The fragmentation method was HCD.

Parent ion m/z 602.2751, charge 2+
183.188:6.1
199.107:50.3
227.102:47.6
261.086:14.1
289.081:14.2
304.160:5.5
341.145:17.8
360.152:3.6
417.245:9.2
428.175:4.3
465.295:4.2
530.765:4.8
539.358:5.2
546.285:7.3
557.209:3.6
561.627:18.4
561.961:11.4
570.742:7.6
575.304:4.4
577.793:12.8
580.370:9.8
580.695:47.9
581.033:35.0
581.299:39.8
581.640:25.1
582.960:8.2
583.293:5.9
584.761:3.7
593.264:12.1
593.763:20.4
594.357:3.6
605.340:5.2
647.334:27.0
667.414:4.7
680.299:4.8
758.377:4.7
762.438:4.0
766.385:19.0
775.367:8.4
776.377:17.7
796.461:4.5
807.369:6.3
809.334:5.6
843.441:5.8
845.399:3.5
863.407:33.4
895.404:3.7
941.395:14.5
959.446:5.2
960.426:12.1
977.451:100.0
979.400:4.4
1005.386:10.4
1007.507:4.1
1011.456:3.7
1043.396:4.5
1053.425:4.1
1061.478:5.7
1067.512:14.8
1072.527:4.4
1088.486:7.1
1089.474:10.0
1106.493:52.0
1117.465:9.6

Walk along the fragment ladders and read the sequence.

The uncharged mass of the precursor at m/z 602.2751 (2+) is 1202.536 Da.

y series from the C-terminal end, starting value H2O + H+ (19.018):
y2 304.160: +285.142 = possibly E + R, or V + W (order not shown)
y3 417.245: +113.085 = L/I
y4 546.285: +129.040 = E
y5 647.334: +101.049 = T
y6 776.377: +129.043 = E
y7 863.407: +87.030 = S
y8 977.451: +114.044 = N
y9 1106.493: +129.042 = E
Step from the final y ion to the whole peptide (MH+): 97.05 = P

b ladder, starting at 1.007 for a proton, read from the N-terminus:
b2 227.102: +226.095 = possibly E + P (order not shown)
b3 341.145: +114.043 = N
b4 428.175: +87.030 = S

That gives PENSETEL(285.142 Da); these steps do not settle the rest. L stands for leucine or isoleucine, which have the same mass.

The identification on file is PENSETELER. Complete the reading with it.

285.142: ER, 285.144 by calculation
Whole peptide: calculated 1202.542 Da, measured 1202.536.

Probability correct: 99%
Annotated peaks: {"977.451": "y8", "1106.493": "y9", "199.107": "a2", "227.102": "b2", "863.407": "y7", "647.334": "y5", "593.763": "precursor-NH3++", "341.145": "b3", "776.377": "y6", "960.426": "y8-NH3", "1089.474": "y9-NH3", "417.245": "y3", "546.285": "y4", "1088.486": "y9-H2O", "304.160": "y2", "959.446": "y8-H2O", "428.175": "b4", "845.399": "y7-H2O"}